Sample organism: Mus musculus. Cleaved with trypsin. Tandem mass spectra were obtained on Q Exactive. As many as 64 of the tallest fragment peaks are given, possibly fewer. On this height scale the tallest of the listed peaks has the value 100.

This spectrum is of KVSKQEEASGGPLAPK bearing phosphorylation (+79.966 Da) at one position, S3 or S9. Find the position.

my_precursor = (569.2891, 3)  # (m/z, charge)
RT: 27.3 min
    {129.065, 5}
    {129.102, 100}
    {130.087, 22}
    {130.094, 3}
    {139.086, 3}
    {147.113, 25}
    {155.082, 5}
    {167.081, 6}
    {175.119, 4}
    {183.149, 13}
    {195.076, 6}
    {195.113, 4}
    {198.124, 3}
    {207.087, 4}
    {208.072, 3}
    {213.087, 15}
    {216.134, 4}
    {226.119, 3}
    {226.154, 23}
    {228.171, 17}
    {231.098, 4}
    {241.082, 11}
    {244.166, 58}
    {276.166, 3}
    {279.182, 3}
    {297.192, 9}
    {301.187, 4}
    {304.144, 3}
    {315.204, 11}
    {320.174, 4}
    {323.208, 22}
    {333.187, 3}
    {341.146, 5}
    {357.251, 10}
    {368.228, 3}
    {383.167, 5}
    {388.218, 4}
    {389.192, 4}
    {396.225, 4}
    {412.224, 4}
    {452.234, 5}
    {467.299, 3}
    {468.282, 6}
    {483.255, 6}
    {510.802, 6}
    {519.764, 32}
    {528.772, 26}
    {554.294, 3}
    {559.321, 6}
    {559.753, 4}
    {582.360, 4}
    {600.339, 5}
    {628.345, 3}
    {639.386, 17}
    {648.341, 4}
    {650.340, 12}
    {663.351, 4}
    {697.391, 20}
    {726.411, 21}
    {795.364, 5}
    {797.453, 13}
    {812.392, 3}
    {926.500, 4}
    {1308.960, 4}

Compatible with y8 at 726.411, y9 at 797.453 and y10 at 926.500: S3. Not compatible: S9. The modified residue is S3: KVS[Phospho]KQEEASGGPLAPK.

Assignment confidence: 0.99
Peak labels:
147.11 y1
244.17 y2
315.20 y3
582.36 y6
639.39 y7
726.41 y8
797.45 y9
926.50 y10
228.17 b2
129.10 y1-H2O
130.09 y1-NH3
226.15 y2-H2O
519.76 y11-NH3++
297.19 b3-H3PO4